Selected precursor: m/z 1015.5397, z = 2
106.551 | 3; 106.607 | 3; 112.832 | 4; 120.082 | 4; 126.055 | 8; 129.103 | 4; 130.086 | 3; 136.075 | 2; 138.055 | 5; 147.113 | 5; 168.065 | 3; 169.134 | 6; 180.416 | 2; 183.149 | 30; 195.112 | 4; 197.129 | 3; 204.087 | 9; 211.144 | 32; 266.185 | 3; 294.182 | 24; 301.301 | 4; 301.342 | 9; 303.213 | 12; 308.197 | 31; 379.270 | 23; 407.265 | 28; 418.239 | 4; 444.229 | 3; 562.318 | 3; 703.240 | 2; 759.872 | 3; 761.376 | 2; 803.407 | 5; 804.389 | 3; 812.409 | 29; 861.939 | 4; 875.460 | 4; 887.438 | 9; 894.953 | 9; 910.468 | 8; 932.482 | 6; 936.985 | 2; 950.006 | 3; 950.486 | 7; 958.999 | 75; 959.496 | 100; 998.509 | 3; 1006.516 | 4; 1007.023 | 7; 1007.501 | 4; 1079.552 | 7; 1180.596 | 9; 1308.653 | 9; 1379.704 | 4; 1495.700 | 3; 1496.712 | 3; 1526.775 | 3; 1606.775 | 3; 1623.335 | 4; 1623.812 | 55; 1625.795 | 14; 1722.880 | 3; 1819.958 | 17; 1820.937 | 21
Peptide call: LPPVPFAQTFGTNLEDRK
How sure: 99%
Modified residues: none; Molecular formula: C93H144N24O27; Theoretical neutral mass: 2029.0633 Da; Share of listed intensity explained: 80%; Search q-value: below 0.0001; Protein: Microtubule-associated protein 2 (Map2, P20357); Organism: Mus musculus; Precursor neutral mass: 2029.065 Da; Residues the ladder does not order: T12-E15
Fragment matches: {"Imm-F": 120.082, "y1-H2O": 129.103, "y1-NH3": 130.086, "y1": 147.113, "int(PV-CO)": 169.134, "a2": 183.149, "int(PP)": 195.112, "int(PV)": 197.129, "b2": 211.144, "int(PPV)": 294.182, "y2": 303.213, "b3": 308.197, "a4": 379.270, "b4": 407.265, "y3": 418.239, "y14-H2O^2+": 803.407, "y14^2+": 812.409, "y15^2+": 861.939, "y7": 875.460, "y16^2+": 910.468, "y8": 932.482, "y17-H2O^2+": 950.006, "y17-NH3^2+": 950.486, "y17^2+": 958.999, "y17^2+ isotope": 959.496, "precursor-NH3^2+": 1007.023, "y9": 1079.552, "y10": 1180.596, "y11": 1308.653, "y12": 1379.704, "y13": 1526.775, "y14-NH3": 1606.775, "y14": 1623.812, "y15": 1722.880, "y16": 1819.958}

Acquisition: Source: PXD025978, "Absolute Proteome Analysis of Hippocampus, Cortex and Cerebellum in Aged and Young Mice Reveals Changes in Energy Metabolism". Source species: Mus musculus. The sample: strain: C57BL/10J; extract: SDS lysate, MED FASP LysC and trypsin digest. The digestion used trypsin. MS instrument: Q Exactive HF | fragmentation: HCD.